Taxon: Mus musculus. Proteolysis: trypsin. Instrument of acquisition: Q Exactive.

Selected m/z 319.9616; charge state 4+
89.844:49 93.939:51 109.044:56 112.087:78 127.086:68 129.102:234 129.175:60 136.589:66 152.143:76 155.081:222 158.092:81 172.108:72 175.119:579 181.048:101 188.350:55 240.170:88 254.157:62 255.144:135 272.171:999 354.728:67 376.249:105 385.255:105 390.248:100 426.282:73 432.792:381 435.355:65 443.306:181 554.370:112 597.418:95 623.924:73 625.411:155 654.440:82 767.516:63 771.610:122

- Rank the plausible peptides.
  1. RVGLKAPGIIPR [0.99]

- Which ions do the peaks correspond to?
  * 175.119 = y1 +R
* 272.171 = y2 +P
* 136.589 = y2²⁺
* 385.255 = y3 +I
* 426.282 = b4
* 554.370 = b5 +K
* 625.411 = b6 +A
* 390.248 = b8²⁺ +PG
* 158.092 = y1-NH3
* 255.144 = y2-NH3
* 597.418 = a6
* 127.086 = internal PG-CO
* 155.081 = internal PG
* 112.087 = immonium R-NH3

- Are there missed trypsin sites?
  2, after R1 and K5.

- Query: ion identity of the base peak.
  What appears at m/z 272.171 is y2, namely the last 2 residues (PR), charge 1+.